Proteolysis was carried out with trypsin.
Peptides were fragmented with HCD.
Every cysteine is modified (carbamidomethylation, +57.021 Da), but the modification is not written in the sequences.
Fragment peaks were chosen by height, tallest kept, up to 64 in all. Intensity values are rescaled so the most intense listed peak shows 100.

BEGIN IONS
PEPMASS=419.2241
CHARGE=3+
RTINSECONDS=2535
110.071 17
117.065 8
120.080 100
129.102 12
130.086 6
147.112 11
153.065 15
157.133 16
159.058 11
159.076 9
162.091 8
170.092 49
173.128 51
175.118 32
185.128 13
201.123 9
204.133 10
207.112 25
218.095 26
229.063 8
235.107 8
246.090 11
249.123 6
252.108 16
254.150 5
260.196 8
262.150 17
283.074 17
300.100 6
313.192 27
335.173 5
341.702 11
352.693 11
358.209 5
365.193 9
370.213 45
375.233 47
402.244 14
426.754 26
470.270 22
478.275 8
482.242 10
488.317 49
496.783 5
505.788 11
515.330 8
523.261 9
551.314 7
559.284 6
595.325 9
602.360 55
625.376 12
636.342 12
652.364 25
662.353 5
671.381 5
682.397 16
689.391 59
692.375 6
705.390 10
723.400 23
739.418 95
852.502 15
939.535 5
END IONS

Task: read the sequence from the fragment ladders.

The precursor ion (m/z 419.2241, charge 3+) has a neutral mass of 1254.650 Da.

y series, C-terminal end first, starting from the mass of water plus a proton (19.018):
y1 175.118: +156.100 = R
y2 262.150: +87.032 = S
y3 375.233: +113.083 = L/I
y4 488.317: +113.084 = L/I
y5 625.376: +137.059 = H
y6 682.397: +57.021 = G
y7 739.418: +57.021 = G
y8 852.502: +113.084 = L/I
y9 939.535: +87.033 = S
How far from the last y ion to MH+? 316.12 = a gap that fits C(+57.02) + R (order open)

Partial sequence: [316.12 Da]SLGGHLLSR. L is written for L/I.

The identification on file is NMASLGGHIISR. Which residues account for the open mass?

The gap of 316.12 is NMA, calculated 316.121.
Its calculated mass is 1254.650 Da, and the precursor gives 1254.650.

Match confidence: high
Peak labels:
ion	m/z
immonium H	110.071
internal AS	159.076
internal SL-CO	173.128
y1	175.118
internal SL	201.123
a2	218.095
b2-NH3	229.063
b2	246.090
internal GGH	252.108
y2	262.150
b3-NH3	300.100
y5++	313.192
y6++	341.702
y3-NH3	358.209
internal LGGH	365.193
y7++	370.213
y3	375.233
y8++	426.754
y9++	470.270
y4	488.317
y10-H2O++	496.783
y10++	505.788
y5	625.376
y6	682.397
y7	739.418
y8	852.502
y9	939.535